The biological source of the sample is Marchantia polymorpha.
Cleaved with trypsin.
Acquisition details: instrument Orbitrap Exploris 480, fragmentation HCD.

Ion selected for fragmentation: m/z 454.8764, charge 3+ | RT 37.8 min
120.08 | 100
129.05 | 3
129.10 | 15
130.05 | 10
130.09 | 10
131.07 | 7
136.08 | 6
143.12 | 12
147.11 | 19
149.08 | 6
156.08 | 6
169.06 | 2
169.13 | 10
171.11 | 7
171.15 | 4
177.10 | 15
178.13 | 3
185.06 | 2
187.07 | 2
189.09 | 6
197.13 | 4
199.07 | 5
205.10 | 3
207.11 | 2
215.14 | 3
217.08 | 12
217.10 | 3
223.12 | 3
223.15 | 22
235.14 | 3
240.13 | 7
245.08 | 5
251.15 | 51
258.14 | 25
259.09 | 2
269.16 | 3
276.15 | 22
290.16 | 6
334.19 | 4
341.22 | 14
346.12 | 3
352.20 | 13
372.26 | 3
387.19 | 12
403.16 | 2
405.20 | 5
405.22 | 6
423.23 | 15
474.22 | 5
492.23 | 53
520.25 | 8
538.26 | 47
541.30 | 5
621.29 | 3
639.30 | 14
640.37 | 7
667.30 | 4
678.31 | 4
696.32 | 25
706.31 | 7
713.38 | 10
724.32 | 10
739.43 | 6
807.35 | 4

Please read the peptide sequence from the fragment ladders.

The precursor at m/z 454.8764 with charge 3+ has a neutral mass of 1361.607 Da.

The y ladder begins at 19.018 (water plus a proton) and is read from the C-terminus:
y1 147.11: +128.09 = K
y2 276.15: +129.04 = E
y3 405.20: +129.05 = E
y4 492.23: +87.03 = S
y5 639.30: +147.07 = F
y6 696.32: +57.02 = G
Between the last y ion and the whole peptide (MH+): 666.29 = a gap, left open

b series read N-terminus first; origin at a proton (1.007):
b2 251.15: +250.14 = tentatively H + L/I, order unknown
b3 352.20: +101.05 = T
b4 423.23: +71.03 = A
b5 538.26: +115.03 = D
b6 667.30: +129.04 = E
b7 724.32: +57.02 = G

These singly charged ions give only part of the sequence: (250.14 Da)TADEGFSEEK.

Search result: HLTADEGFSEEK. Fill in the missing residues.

- HL: calculated 250.143, observed 250.14
The whole peptide comes to 1361.610 Da, against 1361.607 measured.

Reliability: 99%
Fragment assignments: 120.08 = imm(F) | 129.10 = y1-H2O | 130.09 = y1-NH3 | 147.11 = y1 | 177.10 = internal GF-CO | 187.07 = internal AD | 189.09 = internal SE-CO | 197.13 = internal LT-H2O | 199.07 = internal SE-H2O | 205.10 = internal GF | 215.14 = internal LT | 217.08 = internal SE | 223.15 = a2 | 245.08 = internal DE | 251.15 = b2 | 258.14 = y2-H2O | 259.09 = internal EE | 276.15 = y2 | 334.19 = b3-H2O | 346.12 = internal SEE | 352.20 = b3 | 387.19 = y3-H2O | 405.20 = y3 | 405.22 = b4-H2O | 423.23 = b4 | 474.22 = y4-H2O | 492.23 = y4 | 520.25 = b5-H2O | 538.26 = b5 | 621.29 = y5-H2O | 639.30 = y5 | 667.30 = b6 | 678.31 = y6-H2O | 696.32 = y6 | 706.31 = b7-H2O | 724.32 = b7 | 807.35 = y7-H2O